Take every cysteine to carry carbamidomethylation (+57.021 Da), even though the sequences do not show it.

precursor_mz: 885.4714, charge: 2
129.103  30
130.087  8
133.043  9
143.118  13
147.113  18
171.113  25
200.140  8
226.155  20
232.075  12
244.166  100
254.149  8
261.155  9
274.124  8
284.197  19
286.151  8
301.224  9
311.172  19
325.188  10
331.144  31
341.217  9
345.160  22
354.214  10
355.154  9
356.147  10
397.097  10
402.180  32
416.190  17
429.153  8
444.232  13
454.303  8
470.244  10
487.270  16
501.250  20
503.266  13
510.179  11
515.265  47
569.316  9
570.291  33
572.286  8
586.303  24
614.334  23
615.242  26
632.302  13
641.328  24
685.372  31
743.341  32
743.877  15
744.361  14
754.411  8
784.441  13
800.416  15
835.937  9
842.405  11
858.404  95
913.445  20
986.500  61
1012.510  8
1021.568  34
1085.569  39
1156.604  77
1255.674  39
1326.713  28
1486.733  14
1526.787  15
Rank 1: VALCAVAVKPEEMQPK
ID confidence: firm
Elemental formula: C77H132N20O23S2
Precursor mass error: +3.8 ppm
Matched intensity: 76%
Bonds covered: 13 of 15
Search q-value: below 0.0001
From protein: Protein Obscurin (Obsc, A8DYP0)
Protein's organism: Drosophila melanogaster
Order taken from the database: P10-E11, M13-Q14
Peak identities: 129.103 is y(1)-18, 130.087 is y(1)-17, 133.043 is Imm-C(cam), 143.118 is a(2), 147.113 is y(1), 171.113 is b(2), 226.155 is y(2)-18, 232.075 is int CA, 244.166 is y(2), 274.124 is int LC, 284.197 is b(3), 331.144 is int CAV, 341.217 is int AVAV, 345.160 is int ALC, 354.214 is y(3)-18, 356.147 is int PEE, 402.180 is int CAVA, 444.232 is b(4), 487.270 is a(5), 503.266 is y(4), 515.265 is b(5), 570.291 is y(10)-17^2, 614.334 is b(6), 615.242 is int PEEMQ, 632.302 is y(5), 685.372 is b(7), 743.341 is y(6)-18, 743.877 is y(13)^2, 784.441 is b(8), 800.416 is y(14)^2, 835.937 is y(15)^2, 858.404 is y(7), 986.500 is y(8), 1085.569 is y(9), 1156.604 is y(10), 1255.674 is y(11), 1326.713 is y(12), 1486.733 is y(13), 1526.787 is b(14)

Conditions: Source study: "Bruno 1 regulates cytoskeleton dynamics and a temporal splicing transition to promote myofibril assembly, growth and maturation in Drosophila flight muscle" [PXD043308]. Sample source (organism): Drosophila melanogaster. Conditions of this sample: material: flight muscle. Protein cleavage by trypsin. Fragment spectra were generated by HCD and measured on Q Exactive HF.